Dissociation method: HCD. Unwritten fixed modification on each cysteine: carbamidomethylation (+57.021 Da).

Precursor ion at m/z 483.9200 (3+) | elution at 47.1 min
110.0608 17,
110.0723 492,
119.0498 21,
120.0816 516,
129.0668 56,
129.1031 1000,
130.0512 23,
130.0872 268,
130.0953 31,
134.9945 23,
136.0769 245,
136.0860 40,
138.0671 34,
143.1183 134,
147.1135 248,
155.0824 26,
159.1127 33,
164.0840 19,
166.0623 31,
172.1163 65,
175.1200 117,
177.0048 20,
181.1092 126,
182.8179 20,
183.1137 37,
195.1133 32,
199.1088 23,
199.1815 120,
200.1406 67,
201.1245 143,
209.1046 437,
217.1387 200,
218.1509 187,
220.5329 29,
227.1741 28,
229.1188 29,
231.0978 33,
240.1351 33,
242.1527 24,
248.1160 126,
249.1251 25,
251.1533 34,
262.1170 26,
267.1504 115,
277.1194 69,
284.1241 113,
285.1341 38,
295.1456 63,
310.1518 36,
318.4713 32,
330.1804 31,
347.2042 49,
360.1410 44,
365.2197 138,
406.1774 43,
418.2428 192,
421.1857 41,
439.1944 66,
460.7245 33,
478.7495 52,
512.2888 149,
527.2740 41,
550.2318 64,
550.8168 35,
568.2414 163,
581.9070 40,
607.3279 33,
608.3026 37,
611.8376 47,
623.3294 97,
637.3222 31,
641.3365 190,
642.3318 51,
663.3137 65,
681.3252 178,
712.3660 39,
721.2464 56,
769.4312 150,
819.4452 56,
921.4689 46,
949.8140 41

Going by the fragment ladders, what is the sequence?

Since the precursor at m/z 483.9200 has charge 3+, its neutral mass is 1448.738 Da.

y ladder from the C-terminus, baseline water + proton = 19.018:
y1 147.1135: +128.0957 = K
y2 218.1509: +71.0374 = A
y3 365.2197: +147.0688 = F
y4 512.2888: +147.0691 = F
y5 641.3365: +129.0477 = E
y6 769.4312: +128.0947 = K
MH+ minus the last y ion: 680.31 = a stretch of undetermined residues

b series | from N-terminus | start H+ (1.007):
b2 209.1046: +208.0973 = tentatively A + H, order unknown
b3 310.1518: +101.0472 = T
b4 439.1944: +129.0426 = E
b5 568.2414: +129.0470 = E
b6 681.3252: +113.0838 = L/I

From these steps alone: {208.0973}TEELKEFFAK. L = Leu or Ile.

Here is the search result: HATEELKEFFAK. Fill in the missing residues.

The gap of 208.0973 is HA, calculated 208.096.
Whole peptide: calculated 1448.730 Da, measured 1448.738.

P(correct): 0.99
Matched peaks: y1 at 147.11; y2 at 218.15; y3 at 365.22; y3^2 at 183.11; y4 at 512.29; y5 at 641.34; y6 at 769.43; b2 at 209.10; b3 at 310.15; b4 at 439.19; b5 at 568.24; b6 at 681.33; y1-H2O at 129.10; y1-NH3 at 130.09; y2-H2O at 200.14; y2-NH3 at 201.12; y5-H2O at 623.33; b4-H2O at 421.19; b5-H2O at 550.23; b6-H2O at 663.31; b8-H2O^2 at 460.72; a2 at 181.11; int(TE) at 231.10; int(EF-CO) at 249.13; int(FF-CO) at 267.15; int(EF) at 277.12; int(FF) at 295.15; int(TEE) at 360.14; immonium H at 110.07; immonium F at 120.08